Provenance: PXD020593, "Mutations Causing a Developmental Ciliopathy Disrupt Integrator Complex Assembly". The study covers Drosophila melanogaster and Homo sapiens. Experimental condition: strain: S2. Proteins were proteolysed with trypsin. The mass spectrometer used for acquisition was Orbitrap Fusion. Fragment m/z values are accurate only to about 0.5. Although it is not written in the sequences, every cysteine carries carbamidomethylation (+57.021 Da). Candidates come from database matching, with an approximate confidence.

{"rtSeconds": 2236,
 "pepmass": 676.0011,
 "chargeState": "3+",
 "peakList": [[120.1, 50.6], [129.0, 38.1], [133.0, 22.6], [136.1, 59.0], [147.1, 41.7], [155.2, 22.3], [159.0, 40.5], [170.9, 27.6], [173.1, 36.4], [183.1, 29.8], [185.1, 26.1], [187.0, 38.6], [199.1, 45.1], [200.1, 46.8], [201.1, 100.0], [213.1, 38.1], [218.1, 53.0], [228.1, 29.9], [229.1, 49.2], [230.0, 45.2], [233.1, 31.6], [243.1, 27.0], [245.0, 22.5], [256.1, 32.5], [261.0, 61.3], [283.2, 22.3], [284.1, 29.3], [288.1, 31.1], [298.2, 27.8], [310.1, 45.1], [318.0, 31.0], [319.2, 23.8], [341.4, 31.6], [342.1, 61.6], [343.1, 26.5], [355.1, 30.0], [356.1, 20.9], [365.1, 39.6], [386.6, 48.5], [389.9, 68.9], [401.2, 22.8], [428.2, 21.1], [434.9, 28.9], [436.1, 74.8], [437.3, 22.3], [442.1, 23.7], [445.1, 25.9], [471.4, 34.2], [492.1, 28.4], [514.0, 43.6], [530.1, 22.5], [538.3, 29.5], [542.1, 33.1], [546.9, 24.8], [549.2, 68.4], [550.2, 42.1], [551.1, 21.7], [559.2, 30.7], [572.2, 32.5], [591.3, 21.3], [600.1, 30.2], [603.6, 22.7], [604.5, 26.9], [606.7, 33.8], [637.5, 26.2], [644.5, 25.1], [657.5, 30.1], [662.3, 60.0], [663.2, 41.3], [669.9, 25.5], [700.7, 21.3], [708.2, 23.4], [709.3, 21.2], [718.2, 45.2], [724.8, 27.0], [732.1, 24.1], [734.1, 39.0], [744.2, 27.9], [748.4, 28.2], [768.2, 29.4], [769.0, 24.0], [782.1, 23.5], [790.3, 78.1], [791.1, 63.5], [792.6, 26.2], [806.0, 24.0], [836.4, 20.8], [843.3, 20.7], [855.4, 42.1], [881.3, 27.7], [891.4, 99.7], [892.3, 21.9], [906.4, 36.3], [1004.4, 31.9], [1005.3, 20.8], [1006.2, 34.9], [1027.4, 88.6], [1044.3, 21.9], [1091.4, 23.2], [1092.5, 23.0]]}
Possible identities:
  EVMEEMGESLTQIIAFAK [near certain, 99%]
Modifications: none; Elemental formula: C88H144N20O30S2; Monoisotopic mass: 2024.9799 Da; Share of listed intensity explained: 25%; Bond coverage: 10 of 17; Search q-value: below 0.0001; Neutral mass: 2024.981 Da
Peak assignments: 120.1 is imm F, 129.0 is y1-H2O, 147.1 is y1, 183.1 is y3^2, 201.1 is a2, 218.1 is y2, 229.1 is b2, 365.1 is y3, 436.1 is y4, 437.3 is y4+i, 549.2 is y5, 662.3 is y6, 669.9 is precursor-H2O^3, 790.3 is y7, 891.4 is y8, 892.3 is y8+i, 1091.4 is y10